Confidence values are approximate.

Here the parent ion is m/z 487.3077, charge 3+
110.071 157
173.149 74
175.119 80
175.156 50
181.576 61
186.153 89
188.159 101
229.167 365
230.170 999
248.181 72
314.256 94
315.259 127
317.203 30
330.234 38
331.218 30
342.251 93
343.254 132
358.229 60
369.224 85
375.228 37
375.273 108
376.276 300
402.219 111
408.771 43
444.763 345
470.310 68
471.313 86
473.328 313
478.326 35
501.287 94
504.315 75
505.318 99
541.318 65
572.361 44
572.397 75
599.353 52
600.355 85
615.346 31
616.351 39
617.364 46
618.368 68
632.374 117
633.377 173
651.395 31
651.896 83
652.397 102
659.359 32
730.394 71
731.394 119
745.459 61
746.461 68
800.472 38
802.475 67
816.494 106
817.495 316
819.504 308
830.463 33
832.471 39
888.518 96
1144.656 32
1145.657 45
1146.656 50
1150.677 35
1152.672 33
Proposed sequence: (+229.16)-GK(+229.16)EDVPK(+229.16)
Probability correct: 0.90
Modified residues: a TMT 6/10/11-plex tag on the N-terminus, a TMT 6/10/11-plex tag on K2 and a TMT 6/10/11-plex tag on K7
Elemental formula: C57[13C]12H117N12[15N]3O18
Calculated monoisotopic mass: 1458.9015 Da
Precursor error: -0.1 ppm
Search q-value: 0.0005
Protein: Ankyrin-2 (Ank2, Q8C8R3)
Organism: Mus musculus
Precursor neutral mass: 1458.901 Da
Fragment ions: {"whole tag": 230.170, "b4(2+)": 444.763, "y2": 473.328, "y1": 376.276, "b4": 888.518, "y3": 572.397}

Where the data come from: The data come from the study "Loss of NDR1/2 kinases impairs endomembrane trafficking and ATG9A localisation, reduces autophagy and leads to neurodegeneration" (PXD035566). Species of origin: Mus musculus. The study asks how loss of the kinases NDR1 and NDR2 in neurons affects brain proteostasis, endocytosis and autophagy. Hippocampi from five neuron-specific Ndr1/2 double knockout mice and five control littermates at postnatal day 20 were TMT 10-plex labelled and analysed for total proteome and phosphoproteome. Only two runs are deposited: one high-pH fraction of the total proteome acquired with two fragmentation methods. Sample conditions: strain: C57BL/6J background; material: hippocampus; time: postnatal day 20; extract: total proteome (phospho-enrichment flow-through), high-pH reversed-phase fraction; tmt mix: 5 control and 5 Ndr1/2 double knockout hippocampi; fraction: high-pH fraction 4. Digestion of the proteins employed trypsin. The instrument in this experiment was Orbitrap Eclipse; ions were fragmented by HCD.